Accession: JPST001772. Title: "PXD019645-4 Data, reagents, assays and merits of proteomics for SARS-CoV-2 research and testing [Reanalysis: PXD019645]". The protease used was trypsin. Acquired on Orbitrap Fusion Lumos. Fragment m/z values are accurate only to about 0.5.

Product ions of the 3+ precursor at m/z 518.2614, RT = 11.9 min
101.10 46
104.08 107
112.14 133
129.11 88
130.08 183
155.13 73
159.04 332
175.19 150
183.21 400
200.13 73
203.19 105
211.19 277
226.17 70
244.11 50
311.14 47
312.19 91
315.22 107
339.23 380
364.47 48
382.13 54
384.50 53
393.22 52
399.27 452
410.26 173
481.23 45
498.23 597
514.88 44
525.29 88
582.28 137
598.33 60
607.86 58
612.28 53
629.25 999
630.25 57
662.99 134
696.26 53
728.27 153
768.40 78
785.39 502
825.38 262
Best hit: EAGGSTPQGTAGPLPGR (confidence 90%)
Share of listed intensity explained: 29%
Backbone bonds with an ion: 4 of 16
Precursor neutral mass: 1551.762 Da
Stretches of unproven order: E1-G4, S5-Q8, T10-G16
Annotated peaks:
y(1): 175.19
b(2)-H2O: 183.21
y(3)-H2O: 311.14
y(3)-NH3: 312.19
b(4): 315.22
b(9)^2: 393.22
b(7)-H2O: 582.28
b(8): 728.27
y(8): 768.40
b(9): 785.39
y(9): 825.38